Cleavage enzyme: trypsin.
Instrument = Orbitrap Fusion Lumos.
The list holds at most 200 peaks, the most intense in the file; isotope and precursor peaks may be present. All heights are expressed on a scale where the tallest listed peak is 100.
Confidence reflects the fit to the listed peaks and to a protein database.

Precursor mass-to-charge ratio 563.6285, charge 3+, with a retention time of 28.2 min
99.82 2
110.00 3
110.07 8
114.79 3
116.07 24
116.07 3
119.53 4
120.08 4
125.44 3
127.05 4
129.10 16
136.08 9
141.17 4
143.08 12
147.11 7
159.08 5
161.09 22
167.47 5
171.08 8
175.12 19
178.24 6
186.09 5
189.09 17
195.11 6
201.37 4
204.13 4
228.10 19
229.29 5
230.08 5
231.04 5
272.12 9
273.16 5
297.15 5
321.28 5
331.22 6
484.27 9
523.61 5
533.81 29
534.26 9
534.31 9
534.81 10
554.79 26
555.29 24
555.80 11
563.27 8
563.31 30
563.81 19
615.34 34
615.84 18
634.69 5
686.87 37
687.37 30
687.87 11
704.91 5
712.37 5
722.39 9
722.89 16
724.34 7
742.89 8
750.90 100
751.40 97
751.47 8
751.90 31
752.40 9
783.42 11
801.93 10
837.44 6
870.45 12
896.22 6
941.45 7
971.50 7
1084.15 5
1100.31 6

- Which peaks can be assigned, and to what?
  imm H (110.07), imm Y (136.08), int TG (159.08), a2 (161.09), b2-H2O (171.08), y1 (175.12), b2 (189.09), b3-H2O (228.10), int GAE[+14.0157] (272.12), y2 (331.22), y8 2+ (484.27), y9 2+ (533.81), y9 2+ iso1 (534.31), y9 2+ iso2 (534.81), y10 2+ (615.34), y10 2+ iso1 (615.84), y11 2+ (686.87), y11 2+ iso1 (687.37), y11 2+ iso2 (687.87), y12 2+ (722.39), y6-NH3 (724.34), y13 2+ (750.90), y13 2+ iso1 (751.40), y13 2+ iso2 (751.90), y13 2+ iso3 (752.40), y7-NH3 (837.44)

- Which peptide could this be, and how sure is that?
  STGAE[+14.0157]YVILGHSERR (prob. 90%)